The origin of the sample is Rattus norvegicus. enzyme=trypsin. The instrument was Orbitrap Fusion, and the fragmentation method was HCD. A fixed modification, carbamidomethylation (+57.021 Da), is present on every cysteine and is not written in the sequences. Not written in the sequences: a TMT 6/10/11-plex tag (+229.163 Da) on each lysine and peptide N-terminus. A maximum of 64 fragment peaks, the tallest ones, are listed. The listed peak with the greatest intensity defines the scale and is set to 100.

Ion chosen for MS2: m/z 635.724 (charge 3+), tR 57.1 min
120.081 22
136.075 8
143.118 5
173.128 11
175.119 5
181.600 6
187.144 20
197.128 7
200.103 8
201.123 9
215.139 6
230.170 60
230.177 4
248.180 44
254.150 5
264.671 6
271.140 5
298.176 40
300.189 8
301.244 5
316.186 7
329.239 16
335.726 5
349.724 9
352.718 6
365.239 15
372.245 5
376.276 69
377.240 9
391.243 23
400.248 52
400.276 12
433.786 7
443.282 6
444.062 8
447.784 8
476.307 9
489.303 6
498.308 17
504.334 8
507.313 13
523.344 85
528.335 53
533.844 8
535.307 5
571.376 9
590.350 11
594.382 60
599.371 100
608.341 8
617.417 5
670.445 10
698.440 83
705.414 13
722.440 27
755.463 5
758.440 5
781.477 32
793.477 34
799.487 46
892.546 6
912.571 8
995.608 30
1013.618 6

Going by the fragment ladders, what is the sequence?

The precursor has m/z 635.724 and charge 3+, which gives a neutral mass of 1904.150 Da.

y-ion ladder, read starting at the C-terminus, from H2O plus a proton (19.018):
y1 376.276: +357.258 = K(+229.16)
y2 523.344: +147.068 = F
y3 594.382: +71.038 = A
y4 722.440: +128.058 = Q
y5 793.477: +71.037 = A
y6 892.546: +99.069 = V
Step from the last y ion to MH+: 1012.61 = a stretch of undetermined residues

b ladder, starting at 1.007 for a proton, read from the N-terminus:
b1 329.239: +328.232 = V with the terminal +229.16
b2 400.276: +71.037 = A
b3 528.335: +128.059 = Q
b4 599.371: +71.036 = A
b5 698.440: +99.069 = V
b6 799.487: +101.047 = T
b7 912.571: +113.084 = L/I
b8 1013.618: +101.047 = T

The peptide VAQAVTLTVAQAFK is the match, with a theoretical mass of 1904.150 Da. The steps do not tell L from I, so the letters chosen there are not shown by the ladders.

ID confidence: 0.99
Peak identities:
* 599.371 = b4
* 523.344 = y2
* 698.440 = b5
* 376.276 = y1
* 594.382 = y3
* 230.170 = cleaved tag
* 528.335 = b3
* 799.487 = b6
* 298.176 = internal-TLT-H2O
* 793.477 = y5
* 781.477 = b6-H2O
* 995.608 = b8-H2O
* 722.440 = y4
* 120.081 = Imm-F
* 187.144 = internal-TL-CO
* 329.239 = b1
* 705.414 = y4-NH3
* 400.276 = b2
* 173.128 = internal-VT-CO
* 670.445 = a5
* 201.123 = internal-VT
* 571.376 = a4
* 200.103 = internal-AQ
* 912.571 = b7
* 197.128 = internal-TL-H2O
* 316.186 = internal-TLT
* 1013.618 = b8
* 215.139 = internal-TL
* 892.546 = y6
* 301.244 = a1
* 271.140 = internal-AQA